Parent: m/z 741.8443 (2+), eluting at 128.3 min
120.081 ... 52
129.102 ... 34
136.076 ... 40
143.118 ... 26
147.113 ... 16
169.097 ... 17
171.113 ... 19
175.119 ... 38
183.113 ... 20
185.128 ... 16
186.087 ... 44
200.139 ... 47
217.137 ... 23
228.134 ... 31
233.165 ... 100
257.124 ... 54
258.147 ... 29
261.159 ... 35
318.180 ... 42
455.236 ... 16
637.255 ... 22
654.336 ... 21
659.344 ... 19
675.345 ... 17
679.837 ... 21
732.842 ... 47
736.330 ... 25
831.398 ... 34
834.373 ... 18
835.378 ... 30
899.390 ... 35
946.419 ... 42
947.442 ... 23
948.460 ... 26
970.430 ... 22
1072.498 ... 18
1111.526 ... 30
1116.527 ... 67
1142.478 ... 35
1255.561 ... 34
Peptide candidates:
* QVLGN(+0.98)AYVMDSER [very high]
Calculated monoisotopic mass: 1481.6820 Da
Mass error: -5.4 ppm
Matched intensity: 29%
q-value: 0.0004
Observed mass: 1481.674 Da
Residues whose order the peaks leave open: Q1-V2, G4-N5, M9-E12
Annotated peaks:
- 136.076: immonium Y
- 175.119: y1
- 200.139: a2
- 228.134: b2
- 637.255: y5
- 732.842: p-H2O++
- 736.330: y6
- 899.390: y7
- 970.430: y8
- 1142.478: y10
- 1255.561: y11

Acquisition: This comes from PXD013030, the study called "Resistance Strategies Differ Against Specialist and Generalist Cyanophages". Sample details: organism: Synechococcus; treatment: cyanophage infection. Digestion: trypsin. Fragmentation was carried out by HCD, with Q Exactive as the instrument.